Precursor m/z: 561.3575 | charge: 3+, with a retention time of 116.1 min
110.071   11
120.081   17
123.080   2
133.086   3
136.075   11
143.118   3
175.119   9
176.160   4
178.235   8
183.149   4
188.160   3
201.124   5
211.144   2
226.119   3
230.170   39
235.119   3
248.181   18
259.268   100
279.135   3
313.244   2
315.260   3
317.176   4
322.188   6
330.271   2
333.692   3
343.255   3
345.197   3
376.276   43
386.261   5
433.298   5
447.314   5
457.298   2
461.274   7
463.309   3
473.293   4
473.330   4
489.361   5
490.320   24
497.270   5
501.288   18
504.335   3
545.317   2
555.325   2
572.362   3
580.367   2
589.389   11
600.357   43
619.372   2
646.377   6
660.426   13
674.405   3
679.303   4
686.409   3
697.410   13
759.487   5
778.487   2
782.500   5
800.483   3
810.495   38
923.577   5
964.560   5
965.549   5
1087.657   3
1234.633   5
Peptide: [TMT6plex]-AAEVPIIVAVNK[TMT6plex]
Match probability: 0.99
Not ruled out: none
Chemical formula: C72[13C]8H138N16[15N]2O20
Intensity explained: 45%
Species: Bacillus subtilis
Measured neutral mass: 1681.051 Da
Ion assignments:
- 230.170: whole tag
- 376.276: y1
- 473.293: a3
- 490.320: y2
- 501.288: b3
- 572.362: y3-17
- 589.389: y3
- 600.357: b4
- 660.426: y4
- 697.410: b5
- 759.487: y5
- 782.500: a6
- 810.495: b6
- 923.577: b7

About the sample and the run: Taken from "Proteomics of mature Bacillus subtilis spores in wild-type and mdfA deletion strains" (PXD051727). The analysed material came from Bacillus subtilis PY79. Experimental condition: strain: PY79; material: mature spores; extract: high pH reversed-phase peptide fraction; fraction: 5. Digestion of the proteins employed trypsin. Acquisition was done on Orbitrap Fusion.